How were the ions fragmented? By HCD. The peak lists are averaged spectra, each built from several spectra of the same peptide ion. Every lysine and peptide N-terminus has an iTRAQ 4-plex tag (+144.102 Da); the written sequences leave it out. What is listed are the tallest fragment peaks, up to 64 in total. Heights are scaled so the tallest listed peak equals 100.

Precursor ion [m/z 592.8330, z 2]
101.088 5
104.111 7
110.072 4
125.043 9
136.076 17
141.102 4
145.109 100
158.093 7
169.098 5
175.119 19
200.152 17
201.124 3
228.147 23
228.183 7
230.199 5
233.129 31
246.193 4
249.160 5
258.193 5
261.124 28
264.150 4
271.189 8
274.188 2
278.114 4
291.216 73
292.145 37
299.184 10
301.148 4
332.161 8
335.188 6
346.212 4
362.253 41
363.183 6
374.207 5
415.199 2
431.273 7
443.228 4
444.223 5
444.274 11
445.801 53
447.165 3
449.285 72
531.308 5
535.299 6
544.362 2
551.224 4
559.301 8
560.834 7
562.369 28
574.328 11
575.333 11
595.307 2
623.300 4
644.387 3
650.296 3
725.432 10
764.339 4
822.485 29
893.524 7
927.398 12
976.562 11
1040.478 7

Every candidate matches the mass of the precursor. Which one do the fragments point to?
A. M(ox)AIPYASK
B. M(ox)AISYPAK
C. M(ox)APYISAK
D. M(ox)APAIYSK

C, namely M(ox)APYISAK. b and y ions with a match: 6 for A, 6 for B, 10 for C and 6 for D.

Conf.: near certain
Peak assignments:
  145.109 whole tag
  291.216 y1
  449.285 y3
  362.253 y2
  292.145 b1
  233.129 PY-CO internal
  822.485 y6
  261.124 PY internal
  562.369 y4
  136.076 Y immonium
  725.432 y5
  299.184 b2-CH4SO
  559.301 b4-CH4SO
  332.161 APY internal
  893.524 y7
  560.834 parent-CH4SO^2
  431.273 y3-H2O
  363.183 b2
  335.188 a2
  374.207 PYI internal
  169.098 AP internal
  623.300 b4
  264.150 a1
  141.102 AP-CO internal
  201.124 IS internal
  595.307 a4
  544.362 y4-H2O
  274.188 y1-NH3